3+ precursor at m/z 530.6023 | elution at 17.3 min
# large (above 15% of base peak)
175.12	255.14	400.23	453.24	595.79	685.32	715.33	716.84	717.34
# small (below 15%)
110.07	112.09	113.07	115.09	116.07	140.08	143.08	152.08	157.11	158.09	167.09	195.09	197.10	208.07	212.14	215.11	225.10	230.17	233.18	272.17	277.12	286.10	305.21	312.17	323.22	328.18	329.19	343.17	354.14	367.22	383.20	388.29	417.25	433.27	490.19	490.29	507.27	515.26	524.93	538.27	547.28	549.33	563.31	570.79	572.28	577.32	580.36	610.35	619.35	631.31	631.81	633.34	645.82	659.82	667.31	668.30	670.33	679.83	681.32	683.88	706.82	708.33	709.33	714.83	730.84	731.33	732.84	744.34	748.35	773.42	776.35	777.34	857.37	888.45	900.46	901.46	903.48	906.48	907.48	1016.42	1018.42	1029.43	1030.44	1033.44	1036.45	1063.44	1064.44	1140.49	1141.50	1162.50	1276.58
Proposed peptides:
- [+304.2071]-QGSRGDP[+15.9949]GDAGPR	highly likely, 90%
Mods: a TMTpro tag on the N-terminus and oxidation on P7; Calculated monoisotopic mass: 1588.7878 Da; Cleavages seen: 11 of 12
Annotation: [(112.09, "immonium R-NH3"), (157.11, "y1-H2O"), (158.09, "y1-NH3"), (175.12, "y1"), (255.14, "y2-NH3"), (272.17, "y2"), (286.10, "int GDP[+15.9949]"), (305.21, "cleaved tag"), (312.17, "y3-NH3"), (329.19, "y3"), (343.17, "y7++"), (367.22, "b4++"), (383.20, "y4-NH3"), (400.23, "y4"), (433.27, "b1"), (453.24, "b6++"), (490.29, "b2"), (515.26, "y5"), (538.27, "b8++"), (549.33, "a3"), (572.28, "y6"), (577.32, "b3"), (595.79, "b9++"), (631.31, "b10++"), (659.82, "b11++"), (667.31, "y7-H2O"), (668.30, "y7-NH3"), (685.32, "y7"), (773.42, "b5-NH3"), (857.37, "y9"), (888.45, "b6-NH3"), (1140.49, "y12-NH3")]

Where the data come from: The origin of the sample is Homo sapiens. Digested with trypsin. Mass spectrometer Orbitrap Exploris 480, fragmentation HCD.